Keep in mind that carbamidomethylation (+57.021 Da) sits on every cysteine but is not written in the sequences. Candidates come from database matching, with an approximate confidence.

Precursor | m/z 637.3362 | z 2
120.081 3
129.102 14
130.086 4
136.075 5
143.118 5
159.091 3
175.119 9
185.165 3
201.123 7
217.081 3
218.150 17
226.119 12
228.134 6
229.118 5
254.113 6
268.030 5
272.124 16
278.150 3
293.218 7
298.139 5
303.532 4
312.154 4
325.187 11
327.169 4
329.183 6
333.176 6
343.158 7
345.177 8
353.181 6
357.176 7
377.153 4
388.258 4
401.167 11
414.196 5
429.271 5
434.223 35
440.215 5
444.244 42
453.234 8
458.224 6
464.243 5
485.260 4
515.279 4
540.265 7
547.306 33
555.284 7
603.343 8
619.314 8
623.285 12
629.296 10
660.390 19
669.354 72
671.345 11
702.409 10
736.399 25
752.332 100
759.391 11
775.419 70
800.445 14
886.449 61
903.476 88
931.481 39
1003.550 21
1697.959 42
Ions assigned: y1-H2O (129.102), y1-NH3 (130.086), y2-NH3 (201.123), y2 (218.150), b3-H2O (254.113), b3 (272.124), y3 (333.176), int. VQD (343.158), b4-H2O (353.181), int. QDI (357.176), int. AVQD (414.196), y4 (434.223), y5 (547.306), y6 (660.390), y7 (775.419), y8-NH3 (886.449), y8 (903.476)
Best hit: EAAVQDIITDAK (confidence 0.99)
PTMs: none | Elemental formula: C54H92N14O21 | Theoretical neutral mass: 1272.6561 Da | Precursor mass error: +1.3 ppm | Explained intensity: 40% | Cleavages seen: 8 of 11 | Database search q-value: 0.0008 | Protein: Uncharacterized protein (CHLRE_17g734500v5, A8IW47) | Protein's organism: Chlamydomonas reinhardtii | Precursor neutral mass: 1272.658 Da

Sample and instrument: The biological material was derived from Chlamydomonas reinhardtii. Sample details: material: cells, membrane-enriched pellet; treatment: UV-B; time: 16 h; medium: High Salt Medium. Peptides were generated by digestion with trypsin. The spectra were recorded on Q Exactive HF.